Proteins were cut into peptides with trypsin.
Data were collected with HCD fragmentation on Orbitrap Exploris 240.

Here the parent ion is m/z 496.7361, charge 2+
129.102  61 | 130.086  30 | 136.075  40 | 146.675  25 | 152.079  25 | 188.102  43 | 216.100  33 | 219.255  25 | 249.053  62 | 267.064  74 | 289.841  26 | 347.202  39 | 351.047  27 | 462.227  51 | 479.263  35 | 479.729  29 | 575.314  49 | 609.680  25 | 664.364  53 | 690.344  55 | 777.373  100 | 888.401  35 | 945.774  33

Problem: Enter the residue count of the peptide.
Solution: Residues: 9.

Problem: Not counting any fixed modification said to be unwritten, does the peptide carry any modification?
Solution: No, nothing to report.

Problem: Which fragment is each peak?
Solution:
188.102 → a2
216.100 → b2
347.202 → y3
462.227 → y4
575.314 → y5
690.344 → y6
777.373 → y7

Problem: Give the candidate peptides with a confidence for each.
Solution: NTSDLDTAR
Reliability: very high, 99%

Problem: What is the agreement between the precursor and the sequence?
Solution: Theoretical m/z = 496.7358, thus error = +0.6 ppm.

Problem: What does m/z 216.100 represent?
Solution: Peak m/z 216.100 -> b2: the first 2 residues (NT), charge 1+.